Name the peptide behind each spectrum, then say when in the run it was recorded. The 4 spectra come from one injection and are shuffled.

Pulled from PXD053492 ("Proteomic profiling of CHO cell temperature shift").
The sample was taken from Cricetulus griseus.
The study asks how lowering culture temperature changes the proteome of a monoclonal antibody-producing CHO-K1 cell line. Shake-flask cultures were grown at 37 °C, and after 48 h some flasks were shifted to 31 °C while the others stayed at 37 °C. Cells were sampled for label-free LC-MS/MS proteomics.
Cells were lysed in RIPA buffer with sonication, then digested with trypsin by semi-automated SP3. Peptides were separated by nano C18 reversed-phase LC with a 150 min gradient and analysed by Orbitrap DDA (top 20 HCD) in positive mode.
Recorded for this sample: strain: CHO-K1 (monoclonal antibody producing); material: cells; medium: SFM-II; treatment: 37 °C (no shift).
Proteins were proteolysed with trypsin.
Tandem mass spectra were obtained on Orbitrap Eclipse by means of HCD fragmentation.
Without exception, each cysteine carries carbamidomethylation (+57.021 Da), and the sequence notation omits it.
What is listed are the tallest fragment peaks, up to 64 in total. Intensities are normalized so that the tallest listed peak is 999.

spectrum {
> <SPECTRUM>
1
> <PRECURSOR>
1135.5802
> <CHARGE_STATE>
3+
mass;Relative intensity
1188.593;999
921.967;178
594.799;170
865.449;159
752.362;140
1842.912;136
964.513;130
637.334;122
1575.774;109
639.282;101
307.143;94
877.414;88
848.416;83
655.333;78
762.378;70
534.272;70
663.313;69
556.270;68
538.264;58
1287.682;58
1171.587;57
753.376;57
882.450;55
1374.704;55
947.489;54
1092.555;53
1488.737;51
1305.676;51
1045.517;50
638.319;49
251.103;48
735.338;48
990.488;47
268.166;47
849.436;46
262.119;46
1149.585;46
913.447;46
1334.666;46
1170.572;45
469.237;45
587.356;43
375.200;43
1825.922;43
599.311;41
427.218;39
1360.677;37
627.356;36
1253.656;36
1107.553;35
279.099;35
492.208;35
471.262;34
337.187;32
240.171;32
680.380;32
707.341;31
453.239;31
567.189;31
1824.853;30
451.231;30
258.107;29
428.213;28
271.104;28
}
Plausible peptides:
1. DYVNFLLVQGGVGSLPGISNSVPTLDVENICK [99%]
Fragment assignments: 251.103 (a2), 262.119 (internal-NF), 268.166 (internal-LPG), 279.099 (b2), 307.143 (y2), 375.200 (internal-NFL), 427.218 (internal-PTLD), 469.237 (internal-PGISN), 492.208 (b4), 534.272 (y4), 556.270 (internal-PGISNS), 594.799 (y10^2), 639.282 (b5), 655.333 (internal-PTLDVE), 663.313 (y5), 735.338 (b6-NH3), 752.362 (b6), 762.378 (y6), 848.416 (b7-NH3), 865.449 (b7), 877.414 (y7), 913.447 (y17-NH3^2), 921.967 (y17^2), 947.489 (b8-NH3), 964.513 (b8), 990.488 (y8), 1092.555 (b9), 1149.585 (b10), 1170.572 (y10-H2O), 1171.587 (y10-NH3), 1188.593 (y10), 1287.682 (y11), 1305.676 (b12), 1374.704 (y12), 1488.737 (y13), 1575.774 (y14), 1825.922 (y17-NH3), 1842.912 (y17)
tR = 138.3 min

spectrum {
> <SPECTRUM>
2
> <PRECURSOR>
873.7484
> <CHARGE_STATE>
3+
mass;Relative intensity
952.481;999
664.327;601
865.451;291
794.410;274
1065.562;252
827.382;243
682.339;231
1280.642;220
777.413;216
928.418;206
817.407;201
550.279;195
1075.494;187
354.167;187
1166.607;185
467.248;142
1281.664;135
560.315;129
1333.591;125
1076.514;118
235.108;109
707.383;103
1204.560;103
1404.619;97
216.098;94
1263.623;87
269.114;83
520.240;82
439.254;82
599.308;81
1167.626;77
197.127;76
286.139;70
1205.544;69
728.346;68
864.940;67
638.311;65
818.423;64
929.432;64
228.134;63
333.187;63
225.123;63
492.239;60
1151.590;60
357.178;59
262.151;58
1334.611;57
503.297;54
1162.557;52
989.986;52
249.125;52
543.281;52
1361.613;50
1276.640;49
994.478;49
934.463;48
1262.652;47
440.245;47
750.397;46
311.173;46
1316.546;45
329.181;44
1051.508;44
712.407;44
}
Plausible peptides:
1. YAVGEPTVPSTLAEEFTYNPFMR [99%]
Fragment assignments: 228.134 (internal-AVG), 235.108 (b2), 286.139 (internal-VGE), 357.178 (internal-AVGE), 520.240 (b5), 550.279 (y4), 664.327 (y5), 817.407 (b8), 827.382 (y6), 928.418 (y7), 1075.494 (y8), 1204.560 (y9), 1316.546 (y10-NH3), 1333.591 (y10), 1404.619 (y11)
tR = 131.3 min

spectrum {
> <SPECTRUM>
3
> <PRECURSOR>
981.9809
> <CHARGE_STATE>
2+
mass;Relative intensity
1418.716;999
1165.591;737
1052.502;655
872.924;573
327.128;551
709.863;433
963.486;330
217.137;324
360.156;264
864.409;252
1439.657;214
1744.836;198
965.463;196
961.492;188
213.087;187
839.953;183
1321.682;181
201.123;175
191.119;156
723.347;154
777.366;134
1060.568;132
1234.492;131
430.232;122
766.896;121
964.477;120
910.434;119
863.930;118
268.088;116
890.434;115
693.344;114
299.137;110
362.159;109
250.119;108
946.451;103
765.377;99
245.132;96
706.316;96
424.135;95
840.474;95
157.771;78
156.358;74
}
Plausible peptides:
1. AFPDNPGVLSELCSTLSR [99%]
Fragment assignments: 191.119 (a2), 201.123 (internal-LS), 213.087 (internal-PD), 327.128 (internal-PDN), 360.156 (internal-FPD), 706.316 (y6-NH3), 709.863 (y13^2), 723.347 (y6), 766.896 (y14^2), 863.930 (y16-H2O^2), 864.409 (y16-NH3^2), 872.924 (y16^2), 946.451 (y17^2), 965.463 (y8), 1052.502 (y9), 1165.591 (y10), 1321.682 (y12), 1418.716 (y13), 1744.836 (y16)
tR = 114.3 min

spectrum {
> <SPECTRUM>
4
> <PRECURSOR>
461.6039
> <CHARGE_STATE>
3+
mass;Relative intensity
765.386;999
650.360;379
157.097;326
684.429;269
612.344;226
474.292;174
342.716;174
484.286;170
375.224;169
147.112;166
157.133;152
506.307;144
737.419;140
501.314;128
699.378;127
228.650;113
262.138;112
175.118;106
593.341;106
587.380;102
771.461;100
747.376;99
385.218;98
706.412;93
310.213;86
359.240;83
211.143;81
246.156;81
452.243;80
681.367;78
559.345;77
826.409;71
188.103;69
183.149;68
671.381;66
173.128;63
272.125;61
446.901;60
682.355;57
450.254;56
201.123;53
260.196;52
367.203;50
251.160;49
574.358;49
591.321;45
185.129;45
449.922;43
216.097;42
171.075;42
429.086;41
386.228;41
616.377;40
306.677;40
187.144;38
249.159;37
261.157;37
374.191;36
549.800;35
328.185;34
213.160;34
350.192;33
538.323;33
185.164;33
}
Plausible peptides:
1. IRDVQSPLVLDK [99%]
Fragment assignments: 147.112 (y1), 262.138 (y2), 306.677 (b5^2), 310.213 (internal-PLV), 328.185 (internal-VLD), 342.716 (y6^2), 350.192 (b6^2), 367.203 (b3-H2O), 375.224 (y3), 385.218 (b3), 386.228 (y7^2), 474.292 (y4), 484.286 (b4), 538.323 (internal-PLVLD), 587.380 (y5), 612.344 (b5), 671.381 (a6), 681.367 (b6-H2O), 682.355 (b6-NH3), 684.429 (y6), 699.378 (b6), 771.461 (y7)
tR = 58.0 min